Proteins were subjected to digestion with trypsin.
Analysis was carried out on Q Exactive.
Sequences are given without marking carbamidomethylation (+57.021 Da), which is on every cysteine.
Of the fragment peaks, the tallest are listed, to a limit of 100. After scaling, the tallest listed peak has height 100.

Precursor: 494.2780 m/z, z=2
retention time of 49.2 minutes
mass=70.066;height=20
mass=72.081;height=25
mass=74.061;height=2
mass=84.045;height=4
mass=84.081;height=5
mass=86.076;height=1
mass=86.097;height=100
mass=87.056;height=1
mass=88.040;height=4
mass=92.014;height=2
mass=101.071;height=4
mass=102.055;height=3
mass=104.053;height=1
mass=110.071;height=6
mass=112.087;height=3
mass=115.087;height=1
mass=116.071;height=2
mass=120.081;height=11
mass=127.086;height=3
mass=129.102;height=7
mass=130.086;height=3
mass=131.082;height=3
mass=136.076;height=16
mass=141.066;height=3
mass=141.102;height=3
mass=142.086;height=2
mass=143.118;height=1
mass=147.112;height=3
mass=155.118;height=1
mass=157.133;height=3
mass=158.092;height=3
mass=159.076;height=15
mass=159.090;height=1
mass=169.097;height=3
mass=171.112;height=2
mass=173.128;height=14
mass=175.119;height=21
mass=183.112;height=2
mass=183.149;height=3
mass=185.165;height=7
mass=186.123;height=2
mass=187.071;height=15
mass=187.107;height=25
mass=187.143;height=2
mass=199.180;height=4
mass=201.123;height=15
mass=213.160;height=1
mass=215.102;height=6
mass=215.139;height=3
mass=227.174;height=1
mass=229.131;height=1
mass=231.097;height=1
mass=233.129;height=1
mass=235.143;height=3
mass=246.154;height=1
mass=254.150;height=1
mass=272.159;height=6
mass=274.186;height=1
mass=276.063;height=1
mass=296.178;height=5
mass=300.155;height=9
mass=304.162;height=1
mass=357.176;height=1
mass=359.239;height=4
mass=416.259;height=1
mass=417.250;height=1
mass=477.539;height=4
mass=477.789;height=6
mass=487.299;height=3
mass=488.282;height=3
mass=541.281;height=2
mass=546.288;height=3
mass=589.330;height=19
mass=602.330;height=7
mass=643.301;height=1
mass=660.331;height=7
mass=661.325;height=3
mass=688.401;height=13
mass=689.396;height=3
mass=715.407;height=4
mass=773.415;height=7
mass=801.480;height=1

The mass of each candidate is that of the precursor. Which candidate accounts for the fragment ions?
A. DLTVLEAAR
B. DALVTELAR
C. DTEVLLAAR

It's B: DALVTELAR. How many b and y ions does each candidate match? 2 for A, 9 for B and 2 for C.

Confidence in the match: confident
Fragment matches: imm V 72.081 | imm T 74.061 | imm E-18 84.045 | imm L/I 86.097 | a_1 88.040 | imm E 102.055 | imm R-17 112.087 | y_1-17 158.092 | a_2 159.076 | int. VT-28 173.128 | y_1 175.119 | int. VT-18 183.112 | int. LV-28 185.165 | b_2 187.071 | int. VT 201.123 | int. LV 213.160 | y_2-17 229.131 | int. TE 231.097 | y_2 246.154 | a_3 272.159 | b_3 300.155 | y_3 359.239 | y_4 488.282 | y_5 589.330 | y_6 688.401 | y_7 801.480